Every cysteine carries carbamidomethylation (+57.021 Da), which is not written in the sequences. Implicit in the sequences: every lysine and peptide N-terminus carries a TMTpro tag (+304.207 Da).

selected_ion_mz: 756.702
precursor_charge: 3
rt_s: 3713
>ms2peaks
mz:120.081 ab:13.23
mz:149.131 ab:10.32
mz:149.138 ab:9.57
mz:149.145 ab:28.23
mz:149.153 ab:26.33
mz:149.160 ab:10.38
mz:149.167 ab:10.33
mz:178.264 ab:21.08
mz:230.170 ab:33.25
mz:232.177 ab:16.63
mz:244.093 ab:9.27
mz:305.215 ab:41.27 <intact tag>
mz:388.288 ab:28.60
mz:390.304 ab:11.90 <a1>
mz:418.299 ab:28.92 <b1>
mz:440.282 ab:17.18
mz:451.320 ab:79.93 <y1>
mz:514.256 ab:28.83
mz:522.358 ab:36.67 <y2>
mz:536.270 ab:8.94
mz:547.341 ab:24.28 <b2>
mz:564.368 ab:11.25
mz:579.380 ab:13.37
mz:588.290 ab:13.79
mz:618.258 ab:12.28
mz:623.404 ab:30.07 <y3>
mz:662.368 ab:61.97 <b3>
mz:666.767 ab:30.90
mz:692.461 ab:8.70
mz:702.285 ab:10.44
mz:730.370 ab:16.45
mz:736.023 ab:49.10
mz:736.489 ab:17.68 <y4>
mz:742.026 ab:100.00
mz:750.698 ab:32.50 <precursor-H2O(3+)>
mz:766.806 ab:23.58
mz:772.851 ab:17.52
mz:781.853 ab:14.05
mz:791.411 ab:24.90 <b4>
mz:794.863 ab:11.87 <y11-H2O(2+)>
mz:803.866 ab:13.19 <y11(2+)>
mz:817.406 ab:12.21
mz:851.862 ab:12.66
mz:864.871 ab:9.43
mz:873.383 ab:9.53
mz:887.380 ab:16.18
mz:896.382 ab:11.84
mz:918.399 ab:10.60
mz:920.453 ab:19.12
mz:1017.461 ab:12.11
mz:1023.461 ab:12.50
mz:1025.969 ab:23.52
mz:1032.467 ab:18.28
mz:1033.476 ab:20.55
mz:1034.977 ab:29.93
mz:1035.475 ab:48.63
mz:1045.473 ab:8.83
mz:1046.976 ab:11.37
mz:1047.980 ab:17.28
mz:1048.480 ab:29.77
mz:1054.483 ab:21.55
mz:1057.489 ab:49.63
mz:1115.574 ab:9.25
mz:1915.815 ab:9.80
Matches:
* LEDEEEMNAELTAK plus a calcium ion in place of two protons (+37.947 Da), site not determined (confidence 90%)
Observed mass: 2267.084 Da

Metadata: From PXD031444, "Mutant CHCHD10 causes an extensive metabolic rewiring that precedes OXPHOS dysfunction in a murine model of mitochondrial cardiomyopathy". Organism(s): Mus musculus. Sample conditions: material: heart. Digestion protease: trypsin. Instrument used: Orbitrap Fusion Lumos. Fragmentation used: HCD.